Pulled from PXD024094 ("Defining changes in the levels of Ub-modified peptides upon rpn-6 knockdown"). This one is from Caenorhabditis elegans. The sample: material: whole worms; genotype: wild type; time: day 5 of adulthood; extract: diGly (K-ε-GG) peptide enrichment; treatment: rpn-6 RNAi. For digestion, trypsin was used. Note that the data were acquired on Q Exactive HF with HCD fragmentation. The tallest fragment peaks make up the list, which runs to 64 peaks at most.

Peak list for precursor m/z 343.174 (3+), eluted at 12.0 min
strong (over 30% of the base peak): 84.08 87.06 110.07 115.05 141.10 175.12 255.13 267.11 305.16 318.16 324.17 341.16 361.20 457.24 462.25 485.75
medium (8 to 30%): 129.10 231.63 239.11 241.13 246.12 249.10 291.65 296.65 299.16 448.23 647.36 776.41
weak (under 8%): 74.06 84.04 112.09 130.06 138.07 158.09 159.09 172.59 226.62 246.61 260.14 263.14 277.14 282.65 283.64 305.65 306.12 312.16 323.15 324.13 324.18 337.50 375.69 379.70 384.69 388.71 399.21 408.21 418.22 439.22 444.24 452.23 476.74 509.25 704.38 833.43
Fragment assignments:
- y1 +R, 175.12
- y2 +W, 361.20
- y3 +T, 462.25
- y3^2+, 231.63
- y4 +K(gg), 704.38
- b2 +HE, 267.11
- b3 +G, 324.13
- b4^2+ +K(gg), 283.64
- y1-NH3, 158.09
- y2-NH3^2+, 172.59
- y3-H2O, 444.24
- b2-H2O, 249.10
- b3-H2O, 306.12
- a2, 239.11
- p-NH3^3+, 337.50
- immonium T, 74.06
- immonium E-H2O, 84.04
- immonium H, 110.07
- immonium R-NH3, 112.09
- immonium W, 159.09
Rank 1: HEGK(gg)TWR
Chance of being right: 0.99
Modifications: a diglycine remnant of ubiquitin on K4 | Elemental formula: C44H66N16O13 | Theoretical neutral mass: 1026.4995 Da | Intensity explained: 31% | Backbone bonds with an ion: 5 of 6 | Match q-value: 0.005 | Precursor neutral mass: 1026.500 Da | Residues whose order the peaks leave open: H1-E2